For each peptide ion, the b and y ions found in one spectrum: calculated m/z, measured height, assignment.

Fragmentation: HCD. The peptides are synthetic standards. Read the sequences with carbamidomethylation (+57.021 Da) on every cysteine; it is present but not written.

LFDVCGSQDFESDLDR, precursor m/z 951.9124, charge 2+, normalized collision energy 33
175.119(37%) [y1]
261.160(28%) [b2]
290.146(8%) [y2]
376.187(100%) [b3]
403.230(34%) [y3]
475.255(6%) [b4]
518.257(9%) [y4]
605.289(29%) [y5]
635.286(2%) [b5]
692.307(1%) [b6]
714.788(4%) [y12(2+)]
734.332(18%) [y6]
881.400(47%) [y7]
996.427(33%) [y8]
1022.425(1%) [b9]
1124.485(18%) [y9]
1211.517(26%) [y10]
1268.539(87%) [y11]
1428.570(82%) [y12]
1527.638(15%) [y13]
1642.665(18%) [y14]

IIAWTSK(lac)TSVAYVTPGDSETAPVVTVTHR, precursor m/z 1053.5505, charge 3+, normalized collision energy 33
175.119(26%) [y1]
227.175(45%) [b2]
298.213(19%) [b3]
413.226(18%) [y3]
512.294(9%) [y4]
613.342(32%) [y5]
712.410(17%) [y6]
783.400(51%) [y15(2+)]
833.923(23%) [y16(2+)]
908.531(100%) [y8]
979.568(23%) [y9]
1080.616(30%) [y10]
1209.659(9%) [y11]
1230.673(12%) [b11]
1287.656(12%) [y24(2+)]
1296.691(22%) [y12]
1468.739(19%) [y14]
1565.792(96%) [y15]
1666.839(33%) [y16]
1765.908(11%) [y17]

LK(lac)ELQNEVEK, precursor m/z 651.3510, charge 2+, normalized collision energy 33
147.113(22%) [y1]
276.155(12%) [y2]
314.207(51%) [b2]
375.224(13%) [y3]
443.250(28%) [b3]
504.266(4%) [y4]
556.334(3%) [b4]
594.809(12%) [y9(2+)]
618.309(18%) [y5]
746.368(21%) [y6]
859.452(46%) [y7]
988.495(100%) [y8]
1188.611(19%) [y9]

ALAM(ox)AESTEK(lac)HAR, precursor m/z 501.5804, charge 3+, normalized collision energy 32
175.119(42%) [y1]
185.128(100%) [b2]
192.111(3%) [y3(2+)]
246.156(15%) [y2]
256.166(25%) [b3]
292.169(5%) [y4(2+)]
356.690(3%) [y5(2+)]
383.215(27%) [y3]
403.201(2%) [b4]
407.214(14%) [y6(2+)]
450.730(21%) [y7(2+)]
474.238(4%) [b5]
515.252(18%) [y8(2+)]
550.770(48%) [y9(2+)]
583.331(19%) [y4]
624.288(27%) [y10(2+)]
659.806(42%) [y11(2+)]
712.374(12%) [y5]
813.421(20%) [y6]
900.453(37%) [y7]
1029.496(16%) [y8]
1100.533(28%) [y9]

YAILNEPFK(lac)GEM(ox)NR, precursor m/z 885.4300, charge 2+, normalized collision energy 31
175.119(17%) [y1]
235.108(98%) [b2]
289.162(9%) [y2]
348.192(66%) [b3]
436.197(8%) [y3]
461.276(8%) [b4]
485.227(3%) [y7(2+)]
533.753(29%) [y8(2+)]
565.240(4%) [y4]
575.319(6%) [b5]
598.274(2%) [y9(2+)]
603.314(1%) [b10(2+)]
622.261(27%) [y5]
655.296(2%) [y10(2+)]
704.361(13%) [b6]
711.838(2%) [y11(2+)]
822.377(16%) [y6]
948.483(1%) [b8]
969.446(8%) [y7]
1066.499(100%) [y8]
1195.541(27%) [y9]
1309.584(35%) [y10]
1334.663(1%) [b11]
1422.668(14%) [y11]
1481.698(2%) [b12]
1535.752(1%) [y12]
1595.741(1%) [b13]
1606.789(1%) [y13]

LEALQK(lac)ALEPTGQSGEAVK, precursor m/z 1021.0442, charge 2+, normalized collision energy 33
147.113(7%) [y1]
243.134(24%) [b2]
246.181(2%) [y2]
314.171(41%) [b3]
317.218(5%) [y3]
427.255(9%) [b4]
487.251(3%) [y10(2+)]
503.282(8%) [y5]
555.314(4%) [b5]
590.314(15%) [y6]
718.373(3%) [y7]
755.430(8%) [b6]
775.394(10%) [y8]
826.467(7%) [b7]
876.442(7%) [y9]
973.495(100%) [y10]
1102.537(29%) [y11]
1215.622(32%) [y12]
1286.659(39%) [y13]
1486.775(18%) [y14]
1614.833(4%) [y15]

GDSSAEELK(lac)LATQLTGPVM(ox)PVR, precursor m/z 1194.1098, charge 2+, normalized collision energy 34
175.119(100%) [y1]
260.088(16%) [b3]
371.240(71%) [y3]
518.276(28%) [y4]
547.199(16%) [b6]
676.242(18%) [b7]
714.397(28%) [y6]
771.418(44%) [y7]
789.326(23%) [b8]
872.466(44%) [y8]
985.535(29%) [y17(2+)]
985.550(29%) [y9]
989.442(30%) [b9]
1102.526(13%) [b10]
1113.609(14%) [y10]
1214.656(41%) [y11]
1285.693(60%) [y12]
1398.777(46%) [y13]

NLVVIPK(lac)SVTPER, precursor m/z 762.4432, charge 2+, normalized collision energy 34
175.119(83%) [y1]
228.134(42%) [b2]
327.203(52%) [b3]
401.214(22%) [y3]
426.271(16%) [b4]
493.269(10%) [y8(2+)]
675.387(9%) [b12(2+)]
688.362(8%) [y6]
985.531(100%) [y8]
1098.615(37%) [y9]
1197.684(42%) [y10]
1296.752(10%) [y11]

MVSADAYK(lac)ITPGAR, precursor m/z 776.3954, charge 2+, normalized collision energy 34
175.119(22%) [y1]
231.116(31%) [b2]
246.156(3%) [y2]
303.178(3%) [y3]
318.148(10%) [b3]
389.185(3%) [b4]
400.230(63%) [y4]
489.274(2%) [y8(2+)]
501.278(55%) [y5]
504.212(4%) [b5]
575.249(5%) [b6]
614.362(52%) [y6]
738.313(2%) [b7]
814.478(54%) [y7]
977.541(64%) [y8]
1048.579(51%) [y9]
1163.605(51%) [y10]
1234.643(27%) [y11]
1321.675(100%) [y12]
1420.743(6%) [y13]

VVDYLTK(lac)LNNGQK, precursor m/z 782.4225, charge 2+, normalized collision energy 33
147.113(41%) [y1]
199.144(38%) [b2]
275.171(11%) [y2]
314.171(72%) [b3]
332.193(12%) [y3]
446.236(21%) [y4]
446.245(21%) [b7(2+)]
477.234(8%) [b4]
560.279(47%) [y5]
590.318(14%) [b5]
673.363(50%) [y6]
873.479(41%) [y7]
974.527(100%) [y8]
1087.611(38%) [y9]
1250.674(19%) [y10]
1365.701(41%) [y11]

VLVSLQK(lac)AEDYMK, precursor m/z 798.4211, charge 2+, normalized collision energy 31
147.113(16%) [y1]
213.160(100%) [b2]
278.153(8%) [y2]
312.228(32%) [b3]
399.260(4%) [b4]
441.217(10%) [y3]
478.723(1%) [y7(2+)]
512.344(2%) [b5]
542.753(3%) [y8(2+)]
556.244(15%) [y4]
599.295(2%) [y9(2+)]
640.403(3%) [b6]
642.811(1%) [y10(2+)]
659.848(1%) [b11(2+)]
685.286(15%) [y5]
748.887(2%) [y12(2+)]
756.323(18%) [y6]
840.519(1%) [b7]
956.439(21%) [y7]
1084.498(12%) [y8]
1155.626(1%) [b10]
1197.582(10%) [y9]
1284.614(31%) [y10]
1383.682(10%) [y11]
1496.766(1%) [y12]

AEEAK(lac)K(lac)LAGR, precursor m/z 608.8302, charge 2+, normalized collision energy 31
175.119(13%) [y1]
201.087(100%) [b2]
232.140(58%) [y2]
303.178(52%) [y3]
330.130(26%) [b3]
401.167(20%) [b4]
408.751(22%) [y6(2+)]
416.262(52%) [y4]
493.264(1%) [b8(2+)]
508.790(4%) [y8(2+)]
601.283(9%) [b5]
616.378(72%) [y5]
801.399(7%) [b6]
816.494(41%) [y6]
887.531(60%) [y7]
914.483(3%) [b7]
1016.573(48%) [y8]
1042.542(1%) [b9]
1145.616(1%) [y9]

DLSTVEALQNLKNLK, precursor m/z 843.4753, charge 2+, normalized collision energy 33
147.113(12%) [y1]
229.118(7%) [b2]
260.197(9%) [y2]
316.150(100%) [b3]
374.240(28%) [y3]
417.198(3%) [b4]
516.266(8%) [b5]
645.309(1%) [b6]
716.346(3%) [b7]
829.430(3%) [b8]
957.489(2%) [b9]
1184.616(4%) [b11]
1312.711(6%) [b12]